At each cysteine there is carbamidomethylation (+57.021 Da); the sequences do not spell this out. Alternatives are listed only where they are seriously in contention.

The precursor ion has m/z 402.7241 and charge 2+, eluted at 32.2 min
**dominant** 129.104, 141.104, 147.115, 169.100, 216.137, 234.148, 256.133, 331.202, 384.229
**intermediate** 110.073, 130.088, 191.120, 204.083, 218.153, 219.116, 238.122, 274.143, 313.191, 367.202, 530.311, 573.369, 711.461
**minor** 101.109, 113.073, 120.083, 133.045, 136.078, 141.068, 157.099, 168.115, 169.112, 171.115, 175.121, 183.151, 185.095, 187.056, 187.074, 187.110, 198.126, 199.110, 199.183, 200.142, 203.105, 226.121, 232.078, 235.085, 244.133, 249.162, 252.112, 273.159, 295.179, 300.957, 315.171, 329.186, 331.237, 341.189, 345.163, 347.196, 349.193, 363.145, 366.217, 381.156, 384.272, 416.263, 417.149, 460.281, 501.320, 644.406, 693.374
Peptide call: CALIEAK
Match confidence: high, 90%
Could also be: n/a
Modifications: only the fixed ones | Formula: C34H61N9O11S | Calculated monoisotopic mass: 803.4211 Da | Precursor error: +15.5 ppm | Share of listed intensity explained: 16% | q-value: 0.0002 | Precursor neutral mass: 803.434 Da
Peak identities: 147.115 [y1]; 129.104 [y1-H2O]; 204.083 [a2]; 130.088 [y1-NH3]; 218.153 [y2]; 573.369 [y5]; 232.078 [b2]; 460.281 [y4]; 133.045 [a1]; 329.186 [y3-H2O]; 347.196 [y3]; 345.163 [b3]; 644.406 [y6]; 101.109 [imm K]; 200.142 [y2-H2O]

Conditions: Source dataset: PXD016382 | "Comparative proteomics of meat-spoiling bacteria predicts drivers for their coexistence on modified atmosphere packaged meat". Experimental condition: material: bacterial cells; medium: meat simulation medium; time: exponential growth phase. Peptides were produced with trypsin as the protease. MS/MS on Q Exactive HF-X, fragmentation by HCD.